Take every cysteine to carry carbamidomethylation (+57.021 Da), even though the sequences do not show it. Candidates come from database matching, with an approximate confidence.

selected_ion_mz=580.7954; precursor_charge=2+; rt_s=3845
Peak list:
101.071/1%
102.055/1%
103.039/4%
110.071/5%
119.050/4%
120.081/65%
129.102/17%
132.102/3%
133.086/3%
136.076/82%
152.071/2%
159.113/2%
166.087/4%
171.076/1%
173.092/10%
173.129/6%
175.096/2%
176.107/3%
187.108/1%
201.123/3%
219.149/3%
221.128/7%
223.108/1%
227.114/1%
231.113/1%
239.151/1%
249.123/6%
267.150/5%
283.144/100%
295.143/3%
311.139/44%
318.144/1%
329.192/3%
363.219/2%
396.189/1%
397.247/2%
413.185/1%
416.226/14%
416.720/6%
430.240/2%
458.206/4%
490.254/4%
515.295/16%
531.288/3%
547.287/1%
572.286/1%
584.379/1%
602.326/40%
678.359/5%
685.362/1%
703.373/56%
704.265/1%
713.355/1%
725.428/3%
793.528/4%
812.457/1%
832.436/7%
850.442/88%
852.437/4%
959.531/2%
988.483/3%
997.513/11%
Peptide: YFFTSVSRPG (prob. 99%)
Calculated monoisotopic mass: 1159.5662 Da
Matched intensity: 85%
Organism: Homo sapiens
Order taken from the database: P9-G10
Ion assignments:
* 283.144 = a2
* 850.442 = y8
* 136.076 = imm(Y)
* 120.081 = imm(F)
* 703.373 = y7
* 311.139 = b2
* 602.326 = y6
* 515.295 = y5
* 416.226 = y4
* 997.513 = y9
* 173.092 = y2
* 221.128 = internal FT-CO
* 832.436 = y8-H2O
* 416.720 = y8-H2O²⁺
* 249.123 = internal FT
* 267.150 = internal FF-CO
* 458.206 = b3
* 490.254 = y9-H2O²⁺
* 329.192 = y3
* 988.483 = b8
* 295.143 = internal FF
* 430.240 = internal SVSR
* 159.113 = internal SV-CO
* 396.189 = internal FFT
* 231.113 = internal FT-H2O
* 685.362 = y7-H2O
* 187.108 = internal SV

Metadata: Species: Homo sapiens. Conditions of this sample: material: cells; extract: HLA class I bound peptides (immunoprecipitation); method: Q Exactive. Fragmented by HCD.